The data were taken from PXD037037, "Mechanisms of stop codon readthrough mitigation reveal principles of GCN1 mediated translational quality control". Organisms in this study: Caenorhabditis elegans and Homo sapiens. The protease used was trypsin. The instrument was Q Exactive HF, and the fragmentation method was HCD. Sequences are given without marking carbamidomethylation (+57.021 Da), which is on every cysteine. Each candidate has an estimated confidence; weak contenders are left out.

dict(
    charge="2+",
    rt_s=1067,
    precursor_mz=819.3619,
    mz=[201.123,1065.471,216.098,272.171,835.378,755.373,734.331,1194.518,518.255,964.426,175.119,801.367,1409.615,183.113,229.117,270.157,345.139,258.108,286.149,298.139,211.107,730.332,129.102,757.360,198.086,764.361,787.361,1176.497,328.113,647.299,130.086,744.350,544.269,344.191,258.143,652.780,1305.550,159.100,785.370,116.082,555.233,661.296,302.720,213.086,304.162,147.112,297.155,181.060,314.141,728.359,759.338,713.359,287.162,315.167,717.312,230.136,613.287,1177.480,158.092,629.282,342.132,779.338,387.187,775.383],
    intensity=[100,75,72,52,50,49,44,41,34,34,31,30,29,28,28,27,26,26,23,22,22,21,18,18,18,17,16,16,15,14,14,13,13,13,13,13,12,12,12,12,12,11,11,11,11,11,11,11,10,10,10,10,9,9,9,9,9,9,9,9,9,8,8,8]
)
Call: EVSQETETSENQEK
Reliability: almost certain, 99%
Elemental formula: C64H104N18O32; Calculated mass: 1636.7064 Da; Precursor error: +1.7 ppm; Matched intensity: 59%; Protein match: Pre-mRNA-splicing factor CWC22 homolog (let-858, Q17336); Location: 52-65; Taxon: Caenorhabditis elegans; Precursor neutral mass: 1636.709 Da; Residues whose order the peaks leave open: E1-V2, S3-Q4, N11-E13
Matched peaks:
- y(1)-H2O, 129.10
- y(1)-NH3, 130.09
- y(1), 147.11
- int SQ-H2O, 198.09
- a(2), 201.12
- b(2)-H2O, 211.11
- int SQ, 216.10
- b(2), 229.12
- int QE, 258.11
- y(2)-H2O, 258.14
- int VSQ-H2O, 297.16
- b(3)-H2O, 298.14
- int VSQ, 315.17
- int SQE, 345.14
- y(3)-NH3, 387.19
- y(4), 518.26
- b(5)-H2O, 555.23
- y(5)-H2O, 629.28
- y(5), 647.30
- y(11)-H2O++, 652.78
- y(6)-NH3, 717.31
- y(6), 734.33
- y(7), 835.38
- y(8), 964.43
- y(9), 1065.47
- y(10)-H2O, 1176.50
- y(10)-NH3, 1177.48
- y(10), 1194.52
- y(11)-NH3, 1305.55
- y(12), 1409.62